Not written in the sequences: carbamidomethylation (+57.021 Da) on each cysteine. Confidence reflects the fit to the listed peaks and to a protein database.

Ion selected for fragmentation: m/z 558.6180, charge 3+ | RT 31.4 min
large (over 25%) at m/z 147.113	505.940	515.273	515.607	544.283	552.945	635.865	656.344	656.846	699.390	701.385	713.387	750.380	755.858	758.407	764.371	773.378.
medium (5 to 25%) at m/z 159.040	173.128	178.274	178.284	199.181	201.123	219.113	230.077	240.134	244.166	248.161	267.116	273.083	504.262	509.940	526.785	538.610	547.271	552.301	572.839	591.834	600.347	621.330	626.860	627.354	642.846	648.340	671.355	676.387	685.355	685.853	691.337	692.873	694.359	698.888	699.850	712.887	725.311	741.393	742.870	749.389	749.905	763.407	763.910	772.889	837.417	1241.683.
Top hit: [Carbamyl]-DNMALQRVREAAEK
Reliability: 0.85
Other possibilities: anything else, probability 0.15
Modified residues: carbamylation on the N-terminus; Theoretical neutral mass: 1672.8315 Da; Error: +0.4 ppm; Explained intensity: 38%; Bond coverage: 7 of 13; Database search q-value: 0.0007
Identified fragments:
  147.11 y1+
  159.04 b1+
  273.08 b2+
  505.94 y13+++
  547.27 y5+
  552.95 precursor-NH3+++
  591.83 y10-NH3++
  600.35 y10++
  626.86 y11-H2O++
  627.35 y11-NH3++
  635.87 y11++
  691.34 b12-NH3++
  692.87 y12-NH3++
  699.85 b12++
  701.39 y12++
  755.86 b13-NH3++
  758.41 y13++
  764.37 b13++

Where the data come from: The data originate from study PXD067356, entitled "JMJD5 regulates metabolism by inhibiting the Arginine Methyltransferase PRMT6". Species listed for the study: Homo sapiens and Mus musculus. Conditions of this sample: genotype: JMJD5 catalytically dead mutant. Proteins were digested with trypsin. These are HCD spectra acquired on Orbitrap Fusion Lumos.